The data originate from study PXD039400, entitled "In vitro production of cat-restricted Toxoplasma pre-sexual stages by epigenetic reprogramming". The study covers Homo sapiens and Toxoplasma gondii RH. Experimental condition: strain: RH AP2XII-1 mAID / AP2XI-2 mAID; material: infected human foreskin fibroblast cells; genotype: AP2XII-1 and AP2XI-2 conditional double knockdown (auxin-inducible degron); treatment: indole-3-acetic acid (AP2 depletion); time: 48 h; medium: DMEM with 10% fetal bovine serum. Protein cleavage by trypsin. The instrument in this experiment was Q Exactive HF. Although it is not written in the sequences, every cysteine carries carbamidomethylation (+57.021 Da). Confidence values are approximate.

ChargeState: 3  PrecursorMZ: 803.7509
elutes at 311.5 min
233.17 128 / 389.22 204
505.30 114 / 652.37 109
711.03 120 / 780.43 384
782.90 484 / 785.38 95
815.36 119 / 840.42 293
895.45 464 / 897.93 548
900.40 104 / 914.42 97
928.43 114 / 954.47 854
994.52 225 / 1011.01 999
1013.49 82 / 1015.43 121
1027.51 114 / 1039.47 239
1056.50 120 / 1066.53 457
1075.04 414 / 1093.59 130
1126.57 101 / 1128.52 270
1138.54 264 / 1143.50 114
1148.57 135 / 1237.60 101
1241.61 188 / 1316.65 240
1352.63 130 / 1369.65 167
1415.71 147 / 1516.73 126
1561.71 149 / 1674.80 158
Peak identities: y5 (505.30) | y6 +F (652.37) | y8 +GA (780.43) | y9 +D (895.45) | y10 +V (994.52) | y11 +V (1093.59) | y15(2+) (782.90) | y16(2+) +D (840.42) | y17(2+) +D (897.93) | y18(2+) +L (954.47) | y19(2+) +L (1011.01) | y20(2+) +Q (1075.04) | y21(2+) +F (1148.57) | b3 +LFQ (389.22) | b11 (1316.65) | b12 +V (1415.71) | y20-NH3(2+) (1066.53) | a2 (233.17)
Sequence: LFQLLDDAREDVVDGAFSALSK, probability 0.99
PTMs: none; Chemical formula: C107H169N27O36; Calculated mass: 2408.2224 Da; Share of listed intensity explained: 67%; Order not fixed by the main ion series: A8-D11, G15-A16, S18-K22